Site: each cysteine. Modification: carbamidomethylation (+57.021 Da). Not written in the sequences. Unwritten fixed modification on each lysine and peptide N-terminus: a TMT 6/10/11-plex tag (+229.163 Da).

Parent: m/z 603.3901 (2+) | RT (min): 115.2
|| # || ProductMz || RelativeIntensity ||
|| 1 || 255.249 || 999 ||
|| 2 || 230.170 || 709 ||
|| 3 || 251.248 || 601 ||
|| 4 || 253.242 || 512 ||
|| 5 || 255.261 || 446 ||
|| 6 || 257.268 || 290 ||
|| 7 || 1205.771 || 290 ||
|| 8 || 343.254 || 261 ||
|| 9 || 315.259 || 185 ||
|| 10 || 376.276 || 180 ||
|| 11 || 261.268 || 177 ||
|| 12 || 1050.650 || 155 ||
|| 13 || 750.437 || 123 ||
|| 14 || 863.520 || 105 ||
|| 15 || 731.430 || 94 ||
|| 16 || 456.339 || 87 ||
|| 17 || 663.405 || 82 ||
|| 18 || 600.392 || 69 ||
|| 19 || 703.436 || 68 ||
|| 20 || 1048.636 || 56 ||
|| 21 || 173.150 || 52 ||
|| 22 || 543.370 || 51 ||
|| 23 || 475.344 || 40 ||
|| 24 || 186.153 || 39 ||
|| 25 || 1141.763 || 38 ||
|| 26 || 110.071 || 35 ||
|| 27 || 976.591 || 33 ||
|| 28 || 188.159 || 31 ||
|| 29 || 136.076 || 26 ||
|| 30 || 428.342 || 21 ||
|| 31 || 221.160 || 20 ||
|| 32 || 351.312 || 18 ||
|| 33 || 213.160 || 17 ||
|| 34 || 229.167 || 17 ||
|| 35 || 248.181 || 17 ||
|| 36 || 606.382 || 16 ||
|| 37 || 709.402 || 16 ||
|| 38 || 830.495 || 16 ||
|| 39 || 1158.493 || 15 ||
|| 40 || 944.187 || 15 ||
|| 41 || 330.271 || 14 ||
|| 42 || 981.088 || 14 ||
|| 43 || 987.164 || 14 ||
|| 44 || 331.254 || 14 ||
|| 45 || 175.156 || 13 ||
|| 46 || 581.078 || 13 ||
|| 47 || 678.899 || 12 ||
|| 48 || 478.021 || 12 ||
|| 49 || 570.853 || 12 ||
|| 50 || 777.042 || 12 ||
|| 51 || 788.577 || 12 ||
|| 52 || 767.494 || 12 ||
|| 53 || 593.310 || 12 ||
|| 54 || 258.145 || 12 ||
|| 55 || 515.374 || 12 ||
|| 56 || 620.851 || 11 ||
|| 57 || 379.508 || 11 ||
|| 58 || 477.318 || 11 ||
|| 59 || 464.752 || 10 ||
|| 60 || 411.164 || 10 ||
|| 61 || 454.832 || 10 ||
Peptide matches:
  LLSGMVK [near certain]
Chemical formula: C49[13C]8H102N10[15N]2O13S
Theoretical neutral mass: 1204.7619 Da
Share of listed intensity explained: 39%
Backbone bonds with an ion: 6 of 6
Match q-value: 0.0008
Neutral mass: 1204.766 Da
Fragment assignments: tag ion = 230.170, int. LSG = 258.145, a1 = 315.259, b1 = 343.254, y1 = 376.276, a2 = 428.342, b2 = 456.339, y2 = 475.344, a3 = 515.374, b3 = 543.370, b4 = 600.392, y3 = 606.382, y4 = 663.405, a5 = 703.436, b5 = 731.430, y5 = 750.437, b6 = 830.495, y6 = 863.520, precursor = 1205.771

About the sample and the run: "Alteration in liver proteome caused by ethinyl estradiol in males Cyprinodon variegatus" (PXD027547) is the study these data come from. The biological material was derived from Cyprinodon variegatus. Recorded for this sample: run type: fraction series; material: liver; sex: male; TMT mix: 5 ethinyl estradiol 100 ng/L pools and 5 solvent control (DMSO) pools; time: 7 days exposure. The digest was prepared with trypsin. What were the spectra measured on? LTQ Orbitrap Elite.